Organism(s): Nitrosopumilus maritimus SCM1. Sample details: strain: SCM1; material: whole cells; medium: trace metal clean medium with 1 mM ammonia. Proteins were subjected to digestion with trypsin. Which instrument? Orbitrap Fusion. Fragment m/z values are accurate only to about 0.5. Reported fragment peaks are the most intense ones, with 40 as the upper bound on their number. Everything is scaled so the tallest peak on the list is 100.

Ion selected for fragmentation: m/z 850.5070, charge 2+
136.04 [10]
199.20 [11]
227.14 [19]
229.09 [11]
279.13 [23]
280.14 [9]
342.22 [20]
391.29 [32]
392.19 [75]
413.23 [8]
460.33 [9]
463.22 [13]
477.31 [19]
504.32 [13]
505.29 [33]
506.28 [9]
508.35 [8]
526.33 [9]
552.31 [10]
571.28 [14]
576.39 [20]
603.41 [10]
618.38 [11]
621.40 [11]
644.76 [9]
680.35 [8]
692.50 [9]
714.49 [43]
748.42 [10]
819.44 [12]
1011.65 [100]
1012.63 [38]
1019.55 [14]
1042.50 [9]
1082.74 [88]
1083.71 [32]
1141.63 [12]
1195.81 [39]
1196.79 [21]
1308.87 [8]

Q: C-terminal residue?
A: K (lysine).

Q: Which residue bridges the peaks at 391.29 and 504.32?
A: Spacing 113.03 -> leucine or isoleucine (L/I), residue mass 113.08.

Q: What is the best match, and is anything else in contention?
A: YDLLIAPTVPILPFK
Reliability: 99%

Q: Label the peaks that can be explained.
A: b2 279.13; y3 391.29; b3 392.19; a4 477.31; y4 504.32; b4 505.29; b4 isotope 506.28; b5 618.38; y6 714.49; y9 1011.65; y9 isotope 1012.63; y10 1082.74; y11 1195.81; y12 1308.87